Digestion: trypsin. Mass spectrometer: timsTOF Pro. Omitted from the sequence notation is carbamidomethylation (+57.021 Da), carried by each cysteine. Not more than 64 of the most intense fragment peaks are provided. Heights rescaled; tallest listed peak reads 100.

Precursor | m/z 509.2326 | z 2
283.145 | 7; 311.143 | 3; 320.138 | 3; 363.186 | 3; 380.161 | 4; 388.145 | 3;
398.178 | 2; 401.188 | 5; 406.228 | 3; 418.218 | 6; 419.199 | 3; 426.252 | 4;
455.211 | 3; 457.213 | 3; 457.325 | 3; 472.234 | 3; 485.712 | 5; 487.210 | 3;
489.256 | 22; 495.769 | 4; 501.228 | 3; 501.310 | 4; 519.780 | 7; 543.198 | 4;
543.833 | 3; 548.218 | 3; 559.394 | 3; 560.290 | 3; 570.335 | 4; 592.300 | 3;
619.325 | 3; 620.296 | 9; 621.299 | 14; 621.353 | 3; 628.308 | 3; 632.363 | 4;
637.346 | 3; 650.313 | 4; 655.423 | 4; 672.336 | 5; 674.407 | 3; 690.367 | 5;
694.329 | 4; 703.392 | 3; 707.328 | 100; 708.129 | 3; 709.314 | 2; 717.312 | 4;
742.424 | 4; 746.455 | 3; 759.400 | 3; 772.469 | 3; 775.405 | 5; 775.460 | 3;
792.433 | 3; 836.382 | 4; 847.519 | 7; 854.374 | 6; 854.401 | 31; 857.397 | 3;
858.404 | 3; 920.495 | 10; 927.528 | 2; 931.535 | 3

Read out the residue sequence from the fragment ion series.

The uncharged mass of the precursor at m/z 509.2326 (2+) is 1016.451 Da.

The y series goes from the C-terminus, and its starting value is water plus a proton (19.018):
y 418.218: +399.200 = an unassigned stretch
y 489.256: +71.038 = A
y 620.296: +131.040 = M
y 707.328: +87.032 = S
y 854.401: +147.073 = F
From the end of the y ladder to the whole peptide (MH+): 163.06 = Y

The b ions, taken from the N-terminus, build up from a proton (1.007):
b2 311.143: +310.136 = a mass that would fit F + Y
b3 398.178: +87.035 = S

Result: YFSMA<gap 399.200>, incomplete where a mass is shown.

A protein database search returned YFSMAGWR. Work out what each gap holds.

GWR accounts for the 399.200 gap (calc. 399.202).
Whole peptide: calculated 1016.454 Da, measured 1016.451.

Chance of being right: 0.99
Peak identities:
283.145 a2
311.143 b2
380.161 b3-H2O
398.178 b3
401.188 y3-NH3
418.218 y3
472.234 y4-NH3
489.256 y4
620.296 y5
707.328 y6
836.382 y7-H2O
854.401 y7